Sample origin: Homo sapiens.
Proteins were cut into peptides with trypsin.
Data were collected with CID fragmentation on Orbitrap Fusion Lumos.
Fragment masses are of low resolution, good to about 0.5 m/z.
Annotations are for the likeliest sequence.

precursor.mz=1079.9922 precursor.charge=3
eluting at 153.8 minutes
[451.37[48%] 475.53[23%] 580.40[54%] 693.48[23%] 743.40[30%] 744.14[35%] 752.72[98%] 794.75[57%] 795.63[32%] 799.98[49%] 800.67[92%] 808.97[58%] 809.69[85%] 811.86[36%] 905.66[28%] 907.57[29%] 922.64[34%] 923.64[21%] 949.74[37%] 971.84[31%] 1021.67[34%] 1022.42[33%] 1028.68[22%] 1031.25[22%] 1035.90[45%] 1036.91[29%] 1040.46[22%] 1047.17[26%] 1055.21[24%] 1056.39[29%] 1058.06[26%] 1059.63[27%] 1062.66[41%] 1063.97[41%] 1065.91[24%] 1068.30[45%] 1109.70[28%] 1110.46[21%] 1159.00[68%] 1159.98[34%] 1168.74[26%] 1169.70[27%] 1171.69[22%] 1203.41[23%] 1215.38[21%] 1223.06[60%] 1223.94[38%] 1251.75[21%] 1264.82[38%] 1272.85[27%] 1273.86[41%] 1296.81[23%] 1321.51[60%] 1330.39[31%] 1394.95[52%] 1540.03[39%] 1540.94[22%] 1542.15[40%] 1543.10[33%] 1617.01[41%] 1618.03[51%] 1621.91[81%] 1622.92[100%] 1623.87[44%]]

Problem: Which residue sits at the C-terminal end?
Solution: That is lysine (K).

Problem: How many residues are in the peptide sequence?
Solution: 21 residues in total.

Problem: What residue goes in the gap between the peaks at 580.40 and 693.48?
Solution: The distance between the peaks is 113.08, which fits the residue mass of leucine or isoleucine (L/I), 113.08.

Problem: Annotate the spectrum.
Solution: [(451.37, "y(1) +K(tmtpro)"), (580.40, "y(2) +E"), (693.48, "y(3) +L"), (922.64, "y(5) +QT"), (1021.67, "y(6) +V"), (1168.74, "y(7) +F"), (1296.81, "y(8) +Q"), (1621.91, "y(11) +PVE"), (811.86, "y(11)++"), (1040.46, "y(16)++"), (949.74, "b(3) +(tmtpro)-VLK(tmtpro)"), (475.53, "b(3)++"), (1272.85, "b(6) +PLL"), (752.72, "b(9)++ +SGS"), (1617.01, "b(10) +I"), (808.97, "b(10)++"), (971.84, "b(13)++ +PVE"), (1035.90, "b(14)++ +Q"), (1159.00, "b(16)++ +FV"), (1223.06, "b(17)++ +Q"), (1031.25, "y(16)-H2O++"), (1028.68, "b(4)-H2O"), (923.64, "y(5) M+1"), (1618.03, "b(10) M+1"), (1622.92, "y(11) M+1")]

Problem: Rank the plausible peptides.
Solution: (tmtpro)-VLK(tmtpro)PLLSGSIPVEQFVQTLEK(tmtpro) (confidence 99%)

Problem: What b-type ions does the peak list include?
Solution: b3, b6, b9, b10, b13, b14, b16 and b17.

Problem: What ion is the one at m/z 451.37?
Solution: The signal at m/z 451.37 is annotated y(1): the last residue (K), charge 1+.

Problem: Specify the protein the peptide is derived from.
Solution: Integrator complex subunit 9 (INTS9, Q9NV88), residues 580 to 600.

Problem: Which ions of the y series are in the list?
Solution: y1, y2, y3, y5, y6, y7, y8, y11 and y16.